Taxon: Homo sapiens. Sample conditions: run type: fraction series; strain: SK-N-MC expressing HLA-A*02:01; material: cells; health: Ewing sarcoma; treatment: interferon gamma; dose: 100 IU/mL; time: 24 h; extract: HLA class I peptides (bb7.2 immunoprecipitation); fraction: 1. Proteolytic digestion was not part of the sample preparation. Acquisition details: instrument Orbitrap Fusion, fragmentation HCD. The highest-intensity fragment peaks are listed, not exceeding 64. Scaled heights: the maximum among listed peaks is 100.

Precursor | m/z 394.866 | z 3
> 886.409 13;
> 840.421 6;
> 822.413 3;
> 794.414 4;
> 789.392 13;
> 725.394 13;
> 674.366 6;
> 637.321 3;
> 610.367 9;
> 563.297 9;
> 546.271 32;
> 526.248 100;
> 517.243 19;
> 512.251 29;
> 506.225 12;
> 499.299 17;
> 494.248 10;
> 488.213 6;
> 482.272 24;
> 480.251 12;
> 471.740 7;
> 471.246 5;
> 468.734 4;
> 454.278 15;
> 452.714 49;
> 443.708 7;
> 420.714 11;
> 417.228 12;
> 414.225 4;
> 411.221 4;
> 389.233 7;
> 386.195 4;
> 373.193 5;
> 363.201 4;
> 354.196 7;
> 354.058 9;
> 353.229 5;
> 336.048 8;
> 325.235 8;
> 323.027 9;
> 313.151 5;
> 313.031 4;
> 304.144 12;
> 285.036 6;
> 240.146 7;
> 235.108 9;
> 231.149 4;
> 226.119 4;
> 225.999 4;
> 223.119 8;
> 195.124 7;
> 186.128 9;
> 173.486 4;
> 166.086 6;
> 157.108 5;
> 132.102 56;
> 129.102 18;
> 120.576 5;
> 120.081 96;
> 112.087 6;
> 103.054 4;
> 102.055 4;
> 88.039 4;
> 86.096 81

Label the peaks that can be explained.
{"Imm-L/I": 86.096, "Imm-D": 88.039, "Imm-E": 102.055, "Imm-R-NH3": 112.087, "Imm-F": 120.081, "y1": 132.102, "b2-CH4SO": 240.146, "b2": 304.144, "b3-CH4SO": 353.229, "b6-H2O²⁺": 386.195, "a3": 389.233, "b3": 417.228, "b7-H2O²⁺": 443.708, "b7²⁺": 452.714, "b4-CH4SO": 482.272, "internal KDDF": 506.225, "b8-H2O²⁺": 517.243, "b8²⁺": 526.248, "b4": 546.271, "b5-CH4SO": 610.367, "y5": 637.321, "b5": 674.366, "b6-CH4SO": 725.394, "b6": 789.392, "b7-CH4SO": 840.421, "b7-H2O": 886.409}

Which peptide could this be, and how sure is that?
RM[Oxidation]LEKDDFL (0.99)

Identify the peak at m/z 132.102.
That peak, m/z 132.102, is y1: the last residue (L), charge 1+.

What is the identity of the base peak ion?
That peak, m/z 526.248, is b8²⁺: the first 8 residues (RMLEKDDF), charge 2+.